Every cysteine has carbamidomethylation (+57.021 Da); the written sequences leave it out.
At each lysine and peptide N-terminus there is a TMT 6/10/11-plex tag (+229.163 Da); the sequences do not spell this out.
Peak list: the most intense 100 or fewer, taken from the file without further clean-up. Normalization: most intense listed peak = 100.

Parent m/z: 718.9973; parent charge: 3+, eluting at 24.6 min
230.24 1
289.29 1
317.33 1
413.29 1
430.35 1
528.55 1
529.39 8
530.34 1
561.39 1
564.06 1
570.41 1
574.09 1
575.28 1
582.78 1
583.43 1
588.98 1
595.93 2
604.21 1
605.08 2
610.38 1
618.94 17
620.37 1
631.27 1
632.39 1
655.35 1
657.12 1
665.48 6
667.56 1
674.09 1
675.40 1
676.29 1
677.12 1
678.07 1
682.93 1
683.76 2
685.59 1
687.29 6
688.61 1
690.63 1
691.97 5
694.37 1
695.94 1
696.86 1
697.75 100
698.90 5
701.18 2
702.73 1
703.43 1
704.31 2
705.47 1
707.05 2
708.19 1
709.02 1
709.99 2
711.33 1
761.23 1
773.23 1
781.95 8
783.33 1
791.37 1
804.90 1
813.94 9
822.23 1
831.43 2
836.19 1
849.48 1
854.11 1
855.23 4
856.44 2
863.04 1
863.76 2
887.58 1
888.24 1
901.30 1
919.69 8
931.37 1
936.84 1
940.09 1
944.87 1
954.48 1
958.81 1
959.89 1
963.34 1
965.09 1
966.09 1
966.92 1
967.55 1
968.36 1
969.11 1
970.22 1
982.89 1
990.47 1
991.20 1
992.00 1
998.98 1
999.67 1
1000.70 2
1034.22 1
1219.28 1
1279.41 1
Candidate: SPDFCERDPTM(+15.99)GSPGTR
Est. probability: 0.90
Also possible: -
Formula: C85[13C]4H140N25[15N]O32S2 | Monoisotopic mass: 2153.9673 Da | Precursor error: +1.3 ppm | Explained intensity: 15% | Bonds covered: 2 of 16 | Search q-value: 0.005 | Protein: Protein Wnt-10b (WNT10B, O00744) | Organism: Homo sapiens | Residues the ladder does not order: S1-D3, F4-D8, P9-R17
Peak identities: y14^2+ 813.94, b3 529.39, b8^2+ 618.94, y7-17 704.31, b3 iso1 530.34, y7-17 iso1 705.47

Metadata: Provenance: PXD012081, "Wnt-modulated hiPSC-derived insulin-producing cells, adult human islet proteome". Material from Homo sapiens was analysed. The protein sample was treated with trypsin for digestion. Precursors were fragmented using CID; instrument: Orbitrap Fusion. Fragment masses are of low resolution, good to about 0.5 m/z.